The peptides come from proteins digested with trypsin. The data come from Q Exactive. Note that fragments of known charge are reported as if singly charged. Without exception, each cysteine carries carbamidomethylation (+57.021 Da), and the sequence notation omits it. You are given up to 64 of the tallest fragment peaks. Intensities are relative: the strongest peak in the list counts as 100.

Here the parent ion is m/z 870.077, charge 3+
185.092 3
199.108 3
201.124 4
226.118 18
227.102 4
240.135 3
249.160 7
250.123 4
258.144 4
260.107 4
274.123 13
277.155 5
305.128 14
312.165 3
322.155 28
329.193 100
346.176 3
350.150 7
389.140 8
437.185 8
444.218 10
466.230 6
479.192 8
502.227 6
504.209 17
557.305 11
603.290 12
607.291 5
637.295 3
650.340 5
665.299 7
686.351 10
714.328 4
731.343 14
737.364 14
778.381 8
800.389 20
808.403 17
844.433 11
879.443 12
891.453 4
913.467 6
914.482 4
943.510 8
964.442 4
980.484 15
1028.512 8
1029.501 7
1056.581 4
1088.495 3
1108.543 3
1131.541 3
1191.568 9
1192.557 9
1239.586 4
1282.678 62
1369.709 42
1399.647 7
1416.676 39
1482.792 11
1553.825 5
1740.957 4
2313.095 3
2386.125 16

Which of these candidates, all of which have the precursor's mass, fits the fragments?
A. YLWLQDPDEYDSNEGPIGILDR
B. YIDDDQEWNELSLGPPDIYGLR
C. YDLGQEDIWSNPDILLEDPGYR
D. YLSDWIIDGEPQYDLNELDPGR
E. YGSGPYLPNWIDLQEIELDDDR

The answer is YLSDWIIDGEPQYDLNELDPGR, option D. The b and y ions that match come to 1 for A, 1 for B, 1 for C, 14 for D and 1 for E.

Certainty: 0.99
Identified fragments:
y3: 329.19
y12: 1416.68
y7: 800.39
int PQYD: 504.21
y5: 557.31
y6: 686.35
y4: 444.22
b10: 1192.56
y10: 1191.57
y9: 1028.51
b6: 778.38
a2: 249.16
b5: 665.30
b12-H2O: 1399.65
y8: 913.47
int LSDW: 502.23
b2: 277.16
b7: 891.45
b3-H2O: 346.18
y3-NH3: 312.17
a5: 637.30